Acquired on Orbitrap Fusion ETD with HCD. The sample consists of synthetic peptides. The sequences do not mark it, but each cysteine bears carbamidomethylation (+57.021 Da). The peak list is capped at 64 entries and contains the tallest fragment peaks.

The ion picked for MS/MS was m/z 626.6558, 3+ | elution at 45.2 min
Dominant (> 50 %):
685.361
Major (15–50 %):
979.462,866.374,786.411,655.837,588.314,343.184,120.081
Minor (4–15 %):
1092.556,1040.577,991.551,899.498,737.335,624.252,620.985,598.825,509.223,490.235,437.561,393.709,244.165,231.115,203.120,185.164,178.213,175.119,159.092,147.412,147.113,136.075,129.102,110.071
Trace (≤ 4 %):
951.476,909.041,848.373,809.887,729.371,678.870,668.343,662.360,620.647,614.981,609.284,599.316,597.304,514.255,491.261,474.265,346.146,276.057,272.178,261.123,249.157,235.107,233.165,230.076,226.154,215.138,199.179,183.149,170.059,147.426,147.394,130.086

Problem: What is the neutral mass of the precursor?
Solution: Evaluating 3 × (m/z − 1.00728) gives 1876.946 Da.

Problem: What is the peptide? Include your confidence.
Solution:
1. ANHWDLELLTPGNLER: almost certain

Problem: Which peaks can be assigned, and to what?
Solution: imm. H at 110.071; imm. W at 159.092; y1 at 175.119; int LT at 215.138; y6 2+ at 343.184; y7 2+ at 393.709; b8 2+ at 490.235; b4 at 509.223; y4-NH3 at 514.255; y5 at 588.314; b10 2+ at 597.304; precursor-H2O 3+ at 620.647; precursor-NH3 3+ at 620.985; b5 at 624.252; y6-NH3 at 668.343; y6 at 685.361; b6 at 737.335; y7 at 786.411; b7-H2O at 848.373; b7 at 866.374; y8 at 899.498; a8 at 951.476; b8 at 979.462; b9 at 1092.556

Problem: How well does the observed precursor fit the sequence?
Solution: Referenced to the computed m/z of 626.6550, the error is +1.3 ppm.